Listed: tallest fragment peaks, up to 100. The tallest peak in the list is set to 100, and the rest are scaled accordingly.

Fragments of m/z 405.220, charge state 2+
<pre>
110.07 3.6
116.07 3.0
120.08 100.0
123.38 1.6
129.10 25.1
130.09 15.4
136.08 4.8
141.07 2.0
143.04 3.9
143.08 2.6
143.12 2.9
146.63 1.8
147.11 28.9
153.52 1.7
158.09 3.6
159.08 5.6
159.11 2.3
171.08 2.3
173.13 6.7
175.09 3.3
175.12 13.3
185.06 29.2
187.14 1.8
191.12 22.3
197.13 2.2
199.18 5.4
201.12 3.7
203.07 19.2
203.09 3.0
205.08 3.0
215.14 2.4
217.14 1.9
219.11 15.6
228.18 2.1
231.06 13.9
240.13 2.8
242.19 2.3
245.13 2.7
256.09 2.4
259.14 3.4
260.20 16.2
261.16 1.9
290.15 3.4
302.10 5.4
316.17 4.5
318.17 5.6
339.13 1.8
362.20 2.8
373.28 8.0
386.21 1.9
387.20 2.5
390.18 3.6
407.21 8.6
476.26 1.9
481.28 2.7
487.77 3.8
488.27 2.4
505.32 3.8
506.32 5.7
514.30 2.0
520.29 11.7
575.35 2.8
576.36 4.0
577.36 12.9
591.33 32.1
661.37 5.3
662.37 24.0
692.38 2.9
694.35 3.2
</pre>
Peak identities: 175.12 y1, 407.21 y3, 520.29 y4, 591.33 y5, 662.37 y6, 219.11 b2, 290.15 b3, 158.09 y1-NH3, 259.14 y2-NH3, 390.18 y3-NH3, 191.12 a2, 143.08 internal AA, 245.13 internal LM, 316.17 internal ALM, 387.20 internal AALM, 120.08 imm F
First choice: FAALMTR
How sure: 0.95
Chemical formula: C36H60N10O9S
Bond coverage: 5 of 6
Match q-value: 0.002
Source protein: Inward rectifier potassium channel 13 (Kcnj13, P86046)
Organism: Mus musculus
Stretches of unproven order: M5-T6

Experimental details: The study's record names Homo sapiens and Mus musculus. Sample conditions: strain: C57BL/6; material: cerebellum; genotype: Sacs knockout; extract: whole tissue lysate (8 M urea); method: Orbitrap Exploris 480. Enzyme: trypsin. How were the ions fragmented? By HCD.